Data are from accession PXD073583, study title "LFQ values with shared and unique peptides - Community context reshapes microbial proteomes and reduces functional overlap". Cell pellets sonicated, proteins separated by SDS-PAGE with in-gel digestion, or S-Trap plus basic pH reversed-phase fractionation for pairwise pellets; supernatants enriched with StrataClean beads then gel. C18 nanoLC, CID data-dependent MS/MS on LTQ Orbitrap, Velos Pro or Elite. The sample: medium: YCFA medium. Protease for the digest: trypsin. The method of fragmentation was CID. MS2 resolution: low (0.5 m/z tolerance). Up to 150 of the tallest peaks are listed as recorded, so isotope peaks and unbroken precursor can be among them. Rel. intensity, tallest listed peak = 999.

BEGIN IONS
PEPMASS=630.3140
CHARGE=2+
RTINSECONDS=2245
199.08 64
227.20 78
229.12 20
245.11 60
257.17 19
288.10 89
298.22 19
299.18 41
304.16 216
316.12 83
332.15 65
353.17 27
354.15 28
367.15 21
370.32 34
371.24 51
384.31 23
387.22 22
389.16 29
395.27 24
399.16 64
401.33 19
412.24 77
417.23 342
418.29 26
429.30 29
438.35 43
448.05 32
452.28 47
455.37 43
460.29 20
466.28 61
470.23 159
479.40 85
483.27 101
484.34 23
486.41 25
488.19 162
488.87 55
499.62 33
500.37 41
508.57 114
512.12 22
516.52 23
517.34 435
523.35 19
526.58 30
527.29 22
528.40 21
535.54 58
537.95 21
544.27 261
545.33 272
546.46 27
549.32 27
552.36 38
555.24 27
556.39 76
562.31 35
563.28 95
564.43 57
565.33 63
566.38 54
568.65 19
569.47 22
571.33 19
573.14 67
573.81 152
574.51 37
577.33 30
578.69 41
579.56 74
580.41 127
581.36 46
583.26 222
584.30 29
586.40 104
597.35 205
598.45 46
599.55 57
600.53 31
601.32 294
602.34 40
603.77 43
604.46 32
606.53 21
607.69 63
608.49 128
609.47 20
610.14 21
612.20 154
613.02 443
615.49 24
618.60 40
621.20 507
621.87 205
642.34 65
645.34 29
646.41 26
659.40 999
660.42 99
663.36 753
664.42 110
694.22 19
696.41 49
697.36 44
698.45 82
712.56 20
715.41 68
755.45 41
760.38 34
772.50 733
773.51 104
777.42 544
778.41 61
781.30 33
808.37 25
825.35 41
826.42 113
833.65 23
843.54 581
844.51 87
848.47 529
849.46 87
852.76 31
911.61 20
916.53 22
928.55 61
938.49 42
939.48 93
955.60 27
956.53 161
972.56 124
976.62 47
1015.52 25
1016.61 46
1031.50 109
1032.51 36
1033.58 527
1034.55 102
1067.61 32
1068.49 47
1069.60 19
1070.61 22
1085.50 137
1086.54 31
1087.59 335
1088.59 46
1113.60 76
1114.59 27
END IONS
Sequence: TADEALNQIER 99%
PTMs: none | Theoretical neutral mass: 1258.6153 Da | Intensity explained: 43% | Cleavages seen: 8 of 10 | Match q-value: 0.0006 | Source protein: PD-(D/E)XK nuclease superfamily protein (SAMN02745229_02195, A0A1M5ZEB1) | Protein's organism: Butyrivibrio fibrisolvens
Peak identities:
m/z 288.10: b3
m/z 304.16: y2
m/z 399.16: b4-H2O
m/z 417.23: b4 or y3
m/z 470.23: b5-H2O
m/z 488.19: b5
m/z 544.27: y9²⁺
m/z 545.33: y4
m/z 546.46: y4+i
m/z 583.26: b6-H2O
m/z 584.30: b6-H2O+i
m/z 601.32: b6
m/z 602.34: b6+i
m/z 621.20: p-H2O²⁺
m/z 642.34: y5-NH3
m/z 659.40: y5
m/z 660.42: y5+i
m/z 715.41: b7
m/z 755.45: y6-NH3
m/z 772.50: y6
m/z 773.51: y6+i
m/z 826.42: b8-NH3
m/z 843.54: y7
m/z 844.51: y7+i
m/z 938.49: b9-H2O
m/z 939.48: b9-NH3
m/z 956.53: b9
m/z 972.56: y8
m/z 1067.61: b10-H2O
m/z 1068.49: b10-NH3
m/z 1085.50: b10
m/z 1086.54: b10+i
m/z 1087.59: y9
m/z 1088.59: y9+i